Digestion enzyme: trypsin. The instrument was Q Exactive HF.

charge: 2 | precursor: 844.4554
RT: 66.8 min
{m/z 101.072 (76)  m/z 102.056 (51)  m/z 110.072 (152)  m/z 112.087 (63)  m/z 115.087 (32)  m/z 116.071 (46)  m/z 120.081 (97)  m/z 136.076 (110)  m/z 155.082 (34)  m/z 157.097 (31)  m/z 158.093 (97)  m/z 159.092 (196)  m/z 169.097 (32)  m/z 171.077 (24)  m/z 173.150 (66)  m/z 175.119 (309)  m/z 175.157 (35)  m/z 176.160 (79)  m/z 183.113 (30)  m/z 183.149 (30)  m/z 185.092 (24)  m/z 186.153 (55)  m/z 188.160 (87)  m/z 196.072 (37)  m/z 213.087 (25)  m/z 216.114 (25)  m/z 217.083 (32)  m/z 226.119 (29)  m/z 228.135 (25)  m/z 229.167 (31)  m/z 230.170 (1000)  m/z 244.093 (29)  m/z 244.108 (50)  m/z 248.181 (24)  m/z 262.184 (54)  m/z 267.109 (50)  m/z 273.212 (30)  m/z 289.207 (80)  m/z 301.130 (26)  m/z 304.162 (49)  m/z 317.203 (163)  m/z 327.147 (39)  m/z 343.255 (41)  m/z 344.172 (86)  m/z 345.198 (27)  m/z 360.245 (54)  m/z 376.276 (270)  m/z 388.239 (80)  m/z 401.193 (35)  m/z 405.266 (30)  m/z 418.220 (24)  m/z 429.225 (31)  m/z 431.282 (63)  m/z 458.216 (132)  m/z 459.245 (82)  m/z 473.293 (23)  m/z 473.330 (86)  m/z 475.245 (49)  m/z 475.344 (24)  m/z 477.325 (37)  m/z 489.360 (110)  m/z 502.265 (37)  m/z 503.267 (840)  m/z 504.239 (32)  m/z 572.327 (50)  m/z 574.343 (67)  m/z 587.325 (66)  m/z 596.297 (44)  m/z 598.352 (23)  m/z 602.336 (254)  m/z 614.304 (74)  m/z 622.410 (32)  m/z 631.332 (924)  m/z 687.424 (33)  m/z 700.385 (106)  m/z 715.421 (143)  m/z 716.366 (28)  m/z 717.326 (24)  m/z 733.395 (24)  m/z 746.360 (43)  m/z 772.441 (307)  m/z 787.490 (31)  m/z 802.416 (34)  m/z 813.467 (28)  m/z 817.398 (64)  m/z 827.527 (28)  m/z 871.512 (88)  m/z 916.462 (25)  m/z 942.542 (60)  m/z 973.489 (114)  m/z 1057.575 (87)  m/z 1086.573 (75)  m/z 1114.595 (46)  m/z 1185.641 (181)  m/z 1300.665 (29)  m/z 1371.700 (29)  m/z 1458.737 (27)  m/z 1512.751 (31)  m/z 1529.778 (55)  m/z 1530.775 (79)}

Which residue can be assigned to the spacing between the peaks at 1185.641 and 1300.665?
The residue mass of aspartate (D) is 115.027, which matches the gap of 115.024.

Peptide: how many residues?
Peptide length = 15 residues.

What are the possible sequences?
[+229.1629]-SADVLGVADGVGGWR
Estimated confidence: 99%

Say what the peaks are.
112.087	imm. R-NH3
157.097	internal-GV
158.093	y1-NH3
159.092	imm. W
175.119	y1
216.114	internal-GW-CO
228.135	internal-GVA
230.170	tag ion
244.093	internal-ADG
244.108	internal-GW
289.207	a1
301.130	internal-GGW
317.203	b1
344.172	y2-NH3
360.245	a2
388.239	b2
401.193	y3-NH3
418.220	y3
458.216	y4-NH3
475.245	y4
503.267	b3
574.343	a4
602.336	b4
614.304	y6-NH3
631.332	y6
687.424	a5
715.421	b5
746.360	y7
772.441	b6
817.398	y8
871.512	b7
916.462	y9
942.542	b8
973.489	y10
1057.575	b9
1086.573	y11
1114.595	b10
1185.641	y12
1300.665	y13
1371.700	y14

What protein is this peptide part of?
Protein phosphatase PTC7 homolog (Pptc7, Q6NVE9), residues 76 to 90.

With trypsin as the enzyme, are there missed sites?
No missed sites.

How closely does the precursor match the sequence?
Using the theoretical m/z of 844.4519, one obtains an error of +4.2 ppm.

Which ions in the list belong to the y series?
y1, y3, y4, y6, y7, y8, y9, y10, y11, y12, y13 and y14.